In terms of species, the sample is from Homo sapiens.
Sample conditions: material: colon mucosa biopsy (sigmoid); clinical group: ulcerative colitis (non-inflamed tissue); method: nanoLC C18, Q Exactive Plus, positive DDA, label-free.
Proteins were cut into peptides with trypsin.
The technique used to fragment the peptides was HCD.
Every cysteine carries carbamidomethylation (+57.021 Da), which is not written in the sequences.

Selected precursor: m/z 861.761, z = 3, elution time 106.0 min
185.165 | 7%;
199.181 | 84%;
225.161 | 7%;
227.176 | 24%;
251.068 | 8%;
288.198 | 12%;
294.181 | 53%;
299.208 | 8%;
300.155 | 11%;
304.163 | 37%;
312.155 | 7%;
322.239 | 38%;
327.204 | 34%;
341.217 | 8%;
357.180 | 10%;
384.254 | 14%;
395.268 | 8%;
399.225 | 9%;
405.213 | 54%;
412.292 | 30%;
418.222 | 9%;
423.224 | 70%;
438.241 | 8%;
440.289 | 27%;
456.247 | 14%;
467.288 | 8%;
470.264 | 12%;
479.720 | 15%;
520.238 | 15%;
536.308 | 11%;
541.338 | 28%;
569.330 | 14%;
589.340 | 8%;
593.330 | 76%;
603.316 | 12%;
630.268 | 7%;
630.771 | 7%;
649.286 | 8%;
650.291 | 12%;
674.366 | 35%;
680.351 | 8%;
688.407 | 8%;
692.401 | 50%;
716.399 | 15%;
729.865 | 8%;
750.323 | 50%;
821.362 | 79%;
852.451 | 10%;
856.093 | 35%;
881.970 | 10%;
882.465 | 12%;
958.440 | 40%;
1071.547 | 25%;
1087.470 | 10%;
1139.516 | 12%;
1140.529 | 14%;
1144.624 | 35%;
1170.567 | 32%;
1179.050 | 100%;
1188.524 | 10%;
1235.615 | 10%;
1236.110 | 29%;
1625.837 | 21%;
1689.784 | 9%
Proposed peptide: IISEINRLQQEATEHATESEER [very strong]
Share of listed intensity explained: 42% | From protein: EMILIN-1 (EMILIN1, Q9Y6C2) | Precursor neutral mass: 2582.261 Da
What each peak is:
199.181 a2+
227.176 b2+
304.163 y2+
357.180 int(EIN)
479.720 y8++
520.238 y4+
589.340 b10-H2O++
630.268 y11++
630.771 y11++ isotope
649.286 y5+
750.323 y6+
821.362 y7+
856.093 p-NH3+++
881.970 b15++
882.465 b15++ isotope
958.440 y8+
1087.470 y9+
1179.050 y20++
1188.524 y10+
1235.615 y21++
1236.110 y21++ isotope
1625.837 b14+